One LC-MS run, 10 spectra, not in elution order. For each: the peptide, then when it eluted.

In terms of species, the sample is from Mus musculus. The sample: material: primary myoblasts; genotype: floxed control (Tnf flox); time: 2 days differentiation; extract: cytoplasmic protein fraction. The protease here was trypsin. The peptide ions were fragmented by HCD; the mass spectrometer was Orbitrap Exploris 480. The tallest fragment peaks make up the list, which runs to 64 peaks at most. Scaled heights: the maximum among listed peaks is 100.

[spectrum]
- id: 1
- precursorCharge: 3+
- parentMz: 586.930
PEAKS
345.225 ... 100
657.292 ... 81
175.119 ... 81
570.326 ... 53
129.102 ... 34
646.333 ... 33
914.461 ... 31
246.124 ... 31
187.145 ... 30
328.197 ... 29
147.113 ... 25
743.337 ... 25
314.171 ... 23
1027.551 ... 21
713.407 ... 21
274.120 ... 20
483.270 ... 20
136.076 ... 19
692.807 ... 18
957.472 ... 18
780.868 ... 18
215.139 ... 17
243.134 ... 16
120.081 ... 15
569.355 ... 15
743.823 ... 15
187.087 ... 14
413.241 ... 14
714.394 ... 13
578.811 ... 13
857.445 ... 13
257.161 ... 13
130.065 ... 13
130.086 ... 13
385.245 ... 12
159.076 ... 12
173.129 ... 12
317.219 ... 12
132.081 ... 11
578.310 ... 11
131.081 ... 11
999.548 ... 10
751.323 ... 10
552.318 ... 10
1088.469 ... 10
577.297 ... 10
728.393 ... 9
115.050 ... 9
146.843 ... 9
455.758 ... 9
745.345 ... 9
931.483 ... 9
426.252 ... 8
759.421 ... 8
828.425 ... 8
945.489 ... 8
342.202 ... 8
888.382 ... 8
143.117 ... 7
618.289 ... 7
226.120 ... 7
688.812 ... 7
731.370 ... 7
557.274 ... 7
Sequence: SWTAPQAEHAMDC(+57.02)VR
Estimated confidence: confident
Could also be: none
Matched peaks: 175.119 is y1, 751.323 is y6, 888.382 is y7, 1088.469 is y9, 657.292 is y11²⁺, 692.807 is y12²⁺, 743.337 is y13²⁺, 274.120 is b2, 257.161 is y2-NH3, 246.124 is a2
Elution time: 35.3 minutes

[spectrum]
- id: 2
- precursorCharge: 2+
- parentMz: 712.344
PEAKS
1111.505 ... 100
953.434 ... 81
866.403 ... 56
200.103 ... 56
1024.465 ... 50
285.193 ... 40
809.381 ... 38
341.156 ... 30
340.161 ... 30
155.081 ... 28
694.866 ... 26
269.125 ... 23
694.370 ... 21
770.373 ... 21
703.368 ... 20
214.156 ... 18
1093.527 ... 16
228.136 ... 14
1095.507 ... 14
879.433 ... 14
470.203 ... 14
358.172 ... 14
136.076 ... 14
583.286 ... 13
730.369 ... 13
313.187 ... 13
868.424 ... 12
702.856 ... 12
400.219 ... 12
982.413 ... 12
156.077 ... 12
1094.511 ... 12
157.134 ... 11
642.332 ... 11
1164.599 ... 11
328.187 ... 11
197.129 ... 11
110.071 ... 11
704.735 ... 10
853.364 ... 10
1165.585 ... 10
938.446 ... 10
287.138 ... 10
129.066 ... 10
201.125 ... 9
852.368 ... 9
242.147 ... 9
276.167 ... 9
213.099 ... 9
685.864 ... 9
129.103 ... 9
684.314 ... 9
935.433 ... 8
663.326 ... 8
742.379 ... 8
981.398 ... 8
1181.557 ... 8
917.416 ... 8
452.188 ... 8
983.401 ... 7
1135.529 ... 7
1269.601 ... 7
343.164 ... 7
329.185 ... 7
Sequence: AGAISASGPELEGAGH
Estimated confidence: confident
Could also be: none
Matched peaks: 156.077 is y1, 213.099 is y2, 341.156 is y4, 470.203 is y5, 583.286 is y6, 809.381 is y8, 866.403 is y9, 953.434 is y10, 1024.465 is y11, 1111.505 is y12, 129.066 is b2, 200.103 is b3, 313.187 is b4, 400.219 is b5, 452.188 is y5-H2O, 285.193 is a4, 155.081 is int(GP), 201.125 is int(IS), 329.185 is int(GAIS), 110.071 is imm(H)
Elution time: 30.0 minutes

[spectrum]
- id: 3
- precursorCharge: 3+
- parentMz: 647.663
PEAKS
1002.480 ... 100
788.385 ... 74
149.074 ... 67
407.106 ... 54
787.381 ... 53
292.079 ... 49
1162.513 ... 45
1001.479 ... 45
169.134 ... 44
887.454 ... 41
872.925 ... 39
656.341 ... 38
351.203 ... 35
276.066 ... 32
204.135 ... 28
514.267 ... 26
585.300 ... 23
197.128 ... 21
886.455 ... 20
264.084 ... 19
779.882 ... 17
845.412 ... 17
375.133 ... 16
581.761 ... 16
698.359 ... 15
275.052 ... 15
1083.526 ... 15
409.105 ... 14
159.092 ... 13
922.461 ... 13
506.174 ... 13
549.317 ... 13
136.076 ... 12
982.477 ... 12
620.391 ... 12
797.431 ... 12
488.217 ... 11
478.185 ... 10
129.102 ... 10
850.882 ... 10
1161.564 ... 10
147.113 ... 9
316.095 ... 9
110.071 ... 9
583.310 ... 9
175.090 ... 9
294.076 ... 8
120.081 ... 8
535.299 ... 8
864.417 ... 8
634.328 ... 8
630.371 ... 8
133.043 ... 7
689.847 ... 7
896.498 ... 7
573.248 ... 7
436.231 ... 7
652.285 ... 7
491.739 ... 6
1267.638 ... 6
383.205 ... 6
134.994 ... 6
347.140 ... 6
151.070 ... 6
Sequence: PVWYQALTHGLNEEQR
Estimated confidence: confident
Could also be: none
Matched peaks: 788.385 is y6, 845.412 is y7, 982.477 is y8, 491.739 is y8²⁺, 1083.526 is y9, 1267.638 is y11, 634.328 is y11²⁺, 698.359 is y12²⁺, 779.882 is y13²⁺, 872.925 is y14²⁺, 922.461 is y15²⁺, 197.128 is b2, 383.205 is b3, 689.847 is y12-NH3²⁺, 864.417 is y14-NH3²⁺, 169.134 is a2, 110.071 is imm(H), 136.076 is imm(Y), 159.092 is imm(W)
Elution time: 62.7 minutes

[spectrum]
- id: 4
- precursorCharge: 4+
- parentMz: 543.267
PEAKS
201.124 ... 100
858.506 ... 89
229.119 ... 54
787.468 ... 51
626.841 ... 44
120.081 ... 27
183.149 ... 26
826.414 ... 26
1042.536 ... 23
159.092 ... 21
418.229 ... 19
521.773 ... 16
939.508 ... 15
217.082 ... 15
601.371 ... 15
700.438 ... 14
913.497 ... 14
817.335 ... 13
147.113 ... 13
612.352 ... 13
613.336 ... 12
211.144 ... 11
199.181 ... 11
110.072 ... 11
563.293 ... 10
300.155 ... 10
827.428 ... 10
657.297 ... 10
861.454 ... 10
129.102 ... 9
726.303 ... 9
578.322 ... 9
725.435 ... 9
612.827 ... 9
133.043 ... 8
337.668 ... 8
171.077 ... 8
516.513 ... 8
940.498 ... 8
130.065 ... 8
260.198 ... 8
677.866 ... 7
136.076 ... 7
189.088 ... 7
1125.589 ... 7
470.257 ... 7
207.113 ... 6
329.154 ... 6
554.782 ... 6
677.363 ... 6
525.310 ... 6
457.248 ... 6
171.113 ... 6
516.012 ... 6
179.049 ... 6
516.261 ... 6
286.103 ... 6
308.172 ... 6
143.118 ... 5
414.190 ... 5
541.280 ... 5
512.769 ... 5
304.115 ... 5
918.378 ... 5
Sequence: VAHSFN(+0.98)C(+57.02)TPIEGMLSHQLK
Estimated confidence: probable
Could also be: none
Matched peaks: 147.113 is y1, 260.198 is y2, 525.310 is y4, 612.352 is y5, 725.435 is y6, 913.497 is y8, 457.248 is y8²⁺, 1042.536 is y9, 521.773 is y9²⁺, 578.322 is y10²⁺, 626.841 is y11²⁺, 418.229 is y11³⁺, 677.363 is y12²⁺, 171.113 is b2, 308.172 is b3, 657.297 is b6, 329.154 is b6²⁺, 817.335 is b7, 918.378 is b8, 129.102 is y1-H2O, 512.769 is y9-H2O²⁺, 143.118 is a2, 300.155 is int(IEG), 110.072 is imm(H), 120.081 is imm(F), 133.043 is imm(C(cam)), 677.866 is y12²⁺ M+1
Elution time: 59.5 minutes

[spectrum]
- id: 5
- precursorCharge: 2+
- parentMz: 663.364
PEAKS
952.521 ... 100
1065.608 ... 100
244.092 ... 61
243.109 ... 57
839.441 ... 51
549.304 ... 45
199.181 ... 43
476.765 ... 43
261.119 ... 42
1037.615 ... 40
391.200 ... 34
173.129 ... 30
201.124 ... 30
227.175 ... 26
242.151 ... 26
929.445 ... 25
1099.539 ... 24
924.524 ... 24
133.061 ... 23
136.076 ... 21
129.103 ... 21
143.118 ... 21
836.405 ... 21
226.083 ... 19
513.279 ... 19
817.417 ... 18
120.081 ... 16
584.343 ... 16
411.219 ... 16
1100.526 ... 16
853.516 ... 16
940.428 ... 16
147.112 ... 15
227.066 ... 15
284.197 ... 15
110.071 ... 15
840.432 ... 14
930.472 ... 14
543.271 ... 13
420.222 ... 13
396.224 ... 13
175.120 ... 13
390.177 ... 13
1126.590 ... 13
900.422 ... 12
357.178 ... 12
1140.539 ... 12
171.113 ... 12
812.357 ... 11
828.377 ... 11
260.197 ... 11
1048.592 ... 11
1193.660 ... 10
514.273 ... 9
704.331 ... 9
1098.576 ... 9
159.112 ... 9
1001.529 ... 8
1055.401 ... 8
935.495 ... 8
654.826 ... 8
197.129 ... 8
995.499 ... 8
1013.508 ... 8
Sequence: DQLRPTQLLQN
Estimated confidence: confident
Could also be: none
Matched peaks: 133.061 is y1, 261.119 is y2, 244.092 is b2, 357.178 is b3, 513.279 is b4, 839.441 is b7, 420.222 is b7²⁺, 952.521 is b8, 476.765 is b8²⁺, 1065.608 is b9, 1193.660 is b10, 243.109 is y2-H2O, 226.083 is b2-H2O, 227.066 is b2-NH3, 411.219 is b7-H2O²⁺, 935.495 is b8-NH3, 924.524 is a8, 1037.615 is a9
Elution time: 46.4 minutes

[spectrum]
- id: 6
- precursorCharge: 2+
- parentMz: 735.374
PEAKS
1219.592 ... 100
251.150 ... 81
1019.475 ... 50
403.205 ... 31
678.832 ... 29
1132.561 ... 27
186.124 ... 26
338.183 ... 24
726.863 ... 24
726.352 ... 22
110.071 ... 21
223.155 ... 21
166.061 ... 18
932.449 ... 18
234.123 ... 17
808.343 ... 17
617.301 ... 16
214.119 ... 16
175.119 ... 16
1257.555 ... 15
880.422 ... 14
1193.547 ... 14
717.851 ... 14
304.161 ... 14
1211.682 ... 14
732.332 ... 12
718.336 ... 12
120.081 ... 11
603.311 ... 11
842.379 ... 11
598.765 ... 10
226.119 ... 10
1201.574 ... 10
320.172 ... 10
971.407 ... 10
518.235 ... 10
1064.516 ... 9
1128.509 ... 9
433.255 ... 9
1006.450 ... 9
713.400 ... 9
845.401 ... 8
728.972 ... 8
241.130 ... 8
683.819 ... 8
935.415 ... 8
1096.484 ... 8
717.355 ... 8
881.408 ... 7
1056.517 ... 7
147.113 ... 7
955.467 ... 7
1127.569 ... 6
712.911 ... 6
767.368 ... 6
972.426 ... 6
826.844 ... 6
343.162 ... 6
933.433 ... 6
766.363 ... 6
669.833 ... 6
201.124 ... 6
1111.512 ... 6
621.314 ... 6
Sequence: LHSISSIDVN(+0.98)GGNR
Estimated confidence: confident
Could also be: none
Matched peaks: 175.119 is y1, 403.205 is y4, 518.235 is y5, 617.301 is y6, 732.332 is y7, 845.401 is y8, 932.449 is y9, 1019.475 is y10, 1132.561 is y11, 1219.592 is y12, 678.832 is y13²⁺, 251.150 is b2, 338.183 is b3, 1201.574 is y12-H2O, 669.833 is y13-H2O²⁺, 320.172 is b3-H2O, 433.255 is b4-H2O, 223.155 is a2, 726.863 is prec-NH3²⁺, 201.124 is int(SI), 110.071 is imm(H)
Elution time: 26.5 minutes

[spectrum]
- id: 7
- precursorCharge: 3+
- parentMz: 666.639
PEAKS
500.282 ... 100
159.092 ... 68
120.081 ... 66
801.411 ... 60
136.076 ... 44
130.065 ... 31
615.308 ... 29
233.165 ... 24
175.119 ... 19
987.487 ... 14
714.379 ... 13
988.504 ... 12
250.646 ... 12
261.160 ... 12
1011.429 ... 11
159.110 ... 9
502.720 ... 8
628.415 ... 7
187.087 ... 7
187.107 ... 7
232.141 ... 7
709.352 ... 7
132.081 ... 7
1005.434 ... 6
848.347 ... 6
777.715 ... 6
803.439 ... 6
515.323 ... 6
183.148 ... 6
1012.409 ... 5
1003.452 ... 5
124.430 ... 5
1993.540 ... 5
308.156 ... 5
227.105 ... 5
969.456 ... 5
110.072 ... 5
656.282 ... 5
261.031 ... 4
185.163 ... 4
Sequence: FLGWDDNYWSVDPLDR
Estimated confidence: confident
Could also be: none
Matched peaks: 175.119 is y1, 500.282 is y4, 250.646 is y4²⁺, 615.308 is y5, 308.156 is y5²⁺, 714.379 is y6, 801.411 is y7, 987.487 is y8, 261.160 is b2, 848.347 is b7, 1011.429 is b8, 233.165 is a2, 187.107 is int(SV), 120.081 is imm(F), 136.076 is imm(Y), 159.092 is imm(W)
Elution time: 87.1 minutes

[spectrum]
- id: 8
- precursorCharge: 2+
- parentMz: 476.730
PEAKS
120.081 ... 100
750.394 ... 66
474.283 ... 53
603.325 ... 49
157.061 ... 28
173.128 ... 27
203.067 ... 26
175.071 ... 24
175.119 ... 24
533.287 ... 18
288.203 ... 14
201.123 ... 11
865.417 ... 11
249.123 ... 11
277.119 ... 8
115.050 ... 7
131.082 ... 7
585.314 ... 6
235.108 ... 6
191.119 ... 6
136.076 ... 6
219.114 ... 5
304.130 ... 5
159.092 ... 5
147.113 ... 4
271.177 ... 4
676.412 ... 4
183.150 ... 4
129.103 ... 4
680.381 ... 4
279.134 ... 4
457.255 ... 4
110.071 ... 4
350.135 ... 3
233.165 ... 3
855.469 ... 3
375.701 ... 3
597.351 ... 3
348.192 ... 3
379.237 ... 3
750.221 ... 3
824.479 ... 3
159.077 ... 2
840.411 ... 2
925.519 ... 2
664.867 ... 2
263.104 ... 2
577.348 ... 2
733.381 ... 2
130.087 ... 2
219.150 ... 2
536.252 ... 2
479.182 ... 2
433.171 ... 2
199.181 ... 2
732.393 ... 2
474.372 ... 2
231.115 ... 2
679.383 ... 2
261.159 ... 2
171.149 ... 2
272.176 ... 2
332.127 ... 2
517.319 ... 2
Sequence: SDFEWLR
Estimated confidence: confident
Could also be: none
Matched peaks: 175.119 is y1, 288.203 is y2, 474.283 is y3, 603.325 is y4, 750.394 is y5, 375.701 is y5²⁺, 865.417 is y6, 203.067 is b2, 350.135 is b3, 479.182 is b4, 271.177 is y2-NH3, 457.255 is y3-NH3, 585.314 is y4-H2O, 332.127 is b3-H2O, 175.071 is a2, 235.108 is int(DF-CO), 249.123 is int(FE-CO), 263.104 is int(DF), 277.119 is int(FE), 120.081 is imm(F), 159.092 is imm(W)
Elution time: 56.0 minutes

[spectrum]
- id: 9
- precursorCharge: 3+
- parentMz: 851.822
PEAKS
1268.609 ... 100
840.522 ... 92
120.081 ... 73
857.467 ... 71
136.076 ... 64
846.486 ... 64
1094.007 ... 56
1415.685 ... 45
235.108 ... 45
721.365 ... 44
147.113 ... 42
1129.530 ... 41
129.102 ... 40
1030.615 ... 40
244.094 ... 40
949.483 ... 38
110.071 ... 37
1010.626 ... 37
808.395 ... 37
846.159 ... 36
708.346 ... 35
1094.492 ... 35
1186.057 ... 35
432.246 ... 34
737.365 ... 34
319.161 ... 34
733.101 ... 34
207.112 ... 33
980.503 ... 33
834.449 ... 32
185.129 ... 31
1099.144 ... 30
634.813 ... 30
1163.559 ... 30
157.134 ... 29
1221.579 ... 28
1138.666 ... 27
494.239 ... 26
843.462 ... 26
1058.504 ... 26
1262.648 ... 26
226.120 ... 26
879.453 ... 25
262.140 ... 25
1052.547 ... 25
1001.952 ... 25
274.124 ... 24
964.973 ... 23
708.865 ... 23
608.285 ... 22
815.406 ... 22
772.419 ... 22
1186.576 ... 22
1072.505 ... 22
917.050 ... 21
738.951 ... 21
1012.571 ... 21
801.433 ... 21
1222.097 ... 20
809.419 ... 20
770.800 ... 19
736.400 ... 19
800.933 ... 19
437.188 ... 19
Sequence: NELHNLLDKPQLQGIPVLVLGN(+0.98)K
Estimated confidence: confident
Could also be: none
Matched peaks: 147.113 is y1, 262.140 is y2, 319.161 is y3, 432.246 is y4, 840.522 is y8, 1010.626 is y10, 738.951 is y14²⁺, 917.050 is y17²⁺, 1030.615 is y19²⁺, 1099.144 is y20²⁺, 733.101 is y20³⁺, 244.094 is b2, 494.239 is b4, 608.285 is b5, 721.365 is b6, 834.449 is b7, 949.483 is b8, 772.419 is b13²⁺, 800.933 is b14²⁺, 857.467 is b15²⁺, 129.102 is y1-H2O, 110.071 is imm(H), 801.433 is b14²⁺ M+1
Elution time: 80.7 minutes

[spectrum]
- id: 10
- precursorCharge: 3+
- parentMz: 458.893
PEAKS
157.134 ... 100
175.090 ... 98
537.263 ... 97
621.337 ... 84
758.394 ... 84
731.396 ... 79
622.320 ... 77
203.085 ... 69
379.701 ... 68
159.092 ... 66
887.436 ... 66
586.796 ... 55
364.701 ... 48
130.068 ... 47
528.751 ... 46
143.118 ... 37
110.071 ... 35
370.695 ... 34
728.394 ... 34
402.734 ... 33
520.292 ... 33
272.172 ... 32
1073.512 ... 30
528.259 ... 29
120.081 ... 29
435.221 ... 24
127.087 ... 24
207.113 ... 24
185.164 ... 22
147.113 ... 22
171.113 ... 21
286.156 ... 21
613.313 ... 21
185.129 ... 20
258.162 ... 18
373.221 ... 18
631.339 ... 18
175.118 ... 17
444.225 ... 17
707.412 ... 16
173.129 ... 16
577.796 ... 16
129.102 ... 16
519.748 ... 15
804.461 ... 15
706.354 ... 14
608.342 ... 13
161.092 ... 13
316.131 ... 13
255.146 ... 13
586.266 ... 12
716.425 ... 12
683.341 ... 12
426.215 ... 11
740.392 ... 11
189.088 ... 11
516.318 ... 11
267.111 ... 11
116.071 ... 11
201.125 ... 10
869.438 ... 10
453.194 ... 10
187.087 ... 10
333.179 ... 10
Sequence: MAVWEHTFTPR
Estimated confidence: confident
Could also be: none
Matched peaks: 175.118 is y1, 272.172 is y2, 373.221 is y3, 520.292 is y4, 621.337 is y5, 758.394 is y6, 379.701 is y6²⁺, 887.436 is y7, 444.225 is y7²⁺, 1073.512 is y8, 537.263 is y8²⁺, 586.796 is y9²⁺, 622.320 is y10²⁺, 203.085 is b2, 255.146 is y2-NH3, 740.392 is y6-H2O, 370.695 is y6-H2O²⁺, 869.438 is y7-H2O, 435.221 is y7-H2O²⁺, 528.259 is y8-H2O²⁺, 528.751 is y8-NH3²⁺, 577.796 is y9-H2O²⁺, 613.313 is y10-H2O²⁺, 175.090 is a2, 143.118 is int(AV-CO), 171.113 is int(AV), 258.162 is int(VW-CO), 267.111 is int(EH), 286.156 is int(VW), 316.131 is int(WE), 110.071 is imm(H), 120.081 is imm(F), 159.092 is imm(W)
Elution time: 44.7 minutes